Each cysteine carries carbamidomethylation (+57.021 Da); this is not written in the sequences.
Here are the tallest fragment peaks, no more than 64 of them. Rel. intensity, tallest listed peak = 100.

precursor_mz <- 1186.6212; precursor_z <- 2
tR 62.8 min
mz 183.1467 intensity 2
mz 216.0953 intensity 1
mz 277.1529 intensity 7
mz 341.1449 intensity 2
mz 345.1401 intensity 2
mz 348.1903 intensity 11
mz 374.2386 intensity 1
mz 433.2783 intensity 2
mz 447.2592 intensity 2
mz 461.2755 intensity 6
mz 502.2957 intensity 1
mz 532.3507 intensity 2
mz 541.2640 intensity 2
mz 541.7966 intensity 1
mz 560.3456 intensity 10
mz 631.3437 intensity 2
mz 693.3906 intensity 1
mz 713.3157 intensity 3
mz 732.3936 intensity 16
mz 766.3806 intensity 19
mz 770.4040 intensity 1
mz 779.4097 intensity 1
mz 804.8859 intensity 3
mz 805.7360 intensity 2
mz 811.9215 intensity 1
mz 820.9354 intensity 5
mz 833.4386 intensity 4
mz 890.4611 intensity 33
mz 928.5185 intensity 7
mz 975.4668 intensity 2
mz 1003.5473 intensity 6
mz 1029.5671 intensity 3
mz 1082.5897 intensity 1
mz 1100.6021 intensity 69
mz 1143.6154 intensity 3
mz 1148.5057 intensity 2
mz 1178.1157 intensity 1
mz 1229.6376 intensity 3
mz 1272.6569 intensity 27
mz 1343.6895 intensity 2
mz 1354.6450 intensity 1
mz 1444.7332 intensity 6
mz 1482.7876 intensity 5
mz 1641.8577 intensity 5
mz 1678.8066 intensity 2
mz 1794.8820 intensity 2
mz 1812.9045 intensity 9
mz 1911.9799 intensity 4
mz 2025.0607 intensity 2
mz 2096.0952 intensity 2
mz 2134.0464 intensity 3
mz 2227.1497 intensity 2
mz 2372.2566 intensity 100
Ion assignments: [(2372.2566, "precursor+"), (1100.6021, "y_10+"), (890.4611, "y_8+"), (1272.6569, "b_12+"), (732.3936, "b_7+"), (348.1903, "b_3+"), (560.3456, "b_5+"), (1812.9045, "y_17+"), (277.1529, "b_2+"), (928.5185, "b_9+"), (461.2755, "b_4+"), (1444.7332, "y_13+"), (1003.5473, "y_9+"), (1482.7876, "b_14+"), (820.9354, "y_15++"), (1911.9799, "y_18+"), (833.4386, "y_7+"), (1029.5671, "b_10+"), (1229.6376, "y_11+"), (1143.6154, "b_11+"), (541.2640, "internal PVTNE"), (532.3507, "a_5+"), (631.3437, "y_5+"), (1343.6895, "y_12+"), (2096.0952, "y_20+"), (1794.8820, "y_17-H2O+"), (2025.0607, "y_19+"), (345.1401, "internal TNE"), (341.1449, "internal NEP"), (502.2957, "y_4+"), (374.2386, "y_3+"), (1178.1157, "precursor-NH3++"), (811.9215, "y_15-H2O++"), (1082.5897, "y_10-H2O+")]
Rank 1: YLALVGDPVTNEPIGTTEQNLK (prob. 99%)
Modified residues: none
Mass error: +0.3 ppm
Explained intensity: 86%
Backbone bonds with an ion: 15 of 21
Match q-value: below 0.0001
Source protein: Rubrerythrin (CPM_0888, A0A1N5UCG9)
Protein positions: 62-83
Protein's organism: Cuniculiplasma divulgatum
Order not shown by the fragments: Y1-L2, G6-D7, P8-V9, N20-K22

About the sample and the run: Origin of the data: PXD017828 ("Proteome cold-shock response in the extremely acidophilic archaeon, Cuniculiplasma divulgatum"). The sample comes from Cuniculiplasma divulgatum. Sample details: strain: S5 (JCM 30642T); material: cells; medium: modified DSMZ medium 88. Proteolytic enzyme: trypsin.